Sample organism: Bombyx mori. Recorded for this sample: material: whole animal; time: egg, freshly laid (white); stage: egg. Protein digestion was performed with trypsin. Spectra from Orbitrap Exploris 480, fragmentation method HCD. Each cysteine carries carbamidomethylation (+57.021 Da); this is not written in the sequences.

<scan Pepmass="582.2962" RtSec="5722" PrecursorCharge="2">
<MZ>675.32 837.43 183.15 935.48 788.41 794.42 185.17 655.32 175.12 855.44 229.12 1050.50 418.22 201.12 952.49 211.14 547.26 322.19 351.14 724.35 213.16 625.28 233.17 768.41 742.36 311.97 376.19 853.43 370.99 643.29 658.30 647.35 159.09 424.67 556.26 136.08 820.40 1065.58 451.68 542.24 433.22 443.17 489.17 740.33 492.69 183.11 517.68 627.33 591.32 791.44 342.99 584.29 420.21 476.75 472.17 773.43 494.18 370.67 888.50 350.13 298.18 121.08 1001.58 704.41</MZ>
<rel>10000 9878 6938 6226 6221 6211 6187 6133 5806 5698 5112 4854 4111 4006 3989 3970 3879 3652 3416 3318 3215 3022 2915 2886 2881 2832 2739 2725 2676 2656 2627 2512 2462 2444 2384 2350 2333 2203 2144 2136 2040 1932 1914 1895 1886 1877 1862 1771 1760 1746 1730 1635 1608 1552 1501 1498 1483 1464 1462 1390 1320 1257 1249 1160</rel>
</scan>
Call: LDFLQEGWR
Match confidence: 0.99
Modified residues: none | Matched intensity: 29% | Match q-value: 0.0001
Assigned peaks:
ion	m/z
y1 +R	175.12
y3 +GW	418.22
y4 +E	547.26
y5 +Q	675.32
y6 +L	788.41
y7 +F	935.48
y8 +D	1050.50
b2 +LD	229.12
b3 +F	376.19
y5-NH3	658.30
a2	201.12
immonium W	159.09